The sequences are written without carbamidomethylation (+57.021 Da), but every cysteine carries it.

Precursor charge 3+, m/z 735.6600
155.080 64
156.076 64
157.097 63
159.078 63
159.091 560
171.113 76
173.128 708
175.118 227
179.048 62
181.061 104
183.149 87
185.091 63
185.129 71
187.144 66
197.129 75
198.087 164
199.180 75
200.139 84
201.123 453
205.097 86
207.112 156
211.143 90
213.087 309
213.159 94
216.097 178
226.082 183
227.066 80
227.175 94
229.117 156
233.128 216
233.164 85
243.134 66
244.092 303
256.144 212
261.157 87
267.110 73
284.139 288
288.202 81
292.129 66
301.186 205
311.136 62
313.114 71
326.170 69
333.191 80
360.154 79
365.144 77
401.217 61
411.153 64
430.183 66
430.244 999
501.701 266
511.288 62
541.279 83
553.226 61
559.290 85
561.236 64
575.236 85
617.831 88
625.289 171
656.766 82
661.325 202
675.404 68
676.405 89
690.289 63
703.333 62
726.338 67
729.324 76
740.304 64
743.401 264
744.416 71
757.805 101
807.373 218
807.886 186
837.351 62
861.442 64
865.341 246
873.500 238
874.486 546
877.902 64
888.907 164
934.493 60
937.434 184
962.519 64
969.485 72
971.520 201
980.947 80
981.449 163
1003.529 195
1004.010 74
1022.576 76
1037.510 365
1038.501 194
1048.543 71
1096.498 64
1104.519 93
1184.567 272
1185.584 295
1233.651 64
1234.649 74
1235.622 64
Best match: QDSPYYEHFYMALEPWK isolated at M+1
Probability correct: 85%
Close rivals: none of these (15%)
Share of listed intensity explained: 39%; Cleavages seen: 10 of 16; Neutral mass: 2203.958 Da (M+1 peak); Residues the ladder does not order: Q1-D2, Y6-E7, H8-F9, Y10-M11, A12-L13, W16-K17
Fragment annotation: 430.244 (y3); 159.091 (immonium W); 1037.510 (y8); 244.092 (b2); 501.701 (b8-18^2); 743.401 (y6); 865.341 (b7-18); 807.373 (y12^2); 661.325 (y10^2); 937.434 (y14^2); 226.082 (b2-18); 216.097 (a2); 625.289 (y14^3); 888.907 (y13^2); 981.449 (y15^2+i); 207.112 (y3-17^2); 757.805 (b12-18^2); 575.236 (b9-18^2); 559.290 (y4); 541.279 (y4-18); 656.766 (b10-18^2); 980.947 (y15^2); 333.191 (y2); 227.066 (b2-17); 729.324 (prec-18^3); 313.114 (b3-18); 411.153 (b4-17); 690.289 (int PYYEH); 837.351 (int PYYEHF); 553.226 (int PYYE)

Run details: The sample under study is from Homo sapiens. The sample: material: cultured cells; medium: RPMI 1640 with 10% fetal calf serum. The sample was digested using trypsin. The data were collected using HCD fragmentation.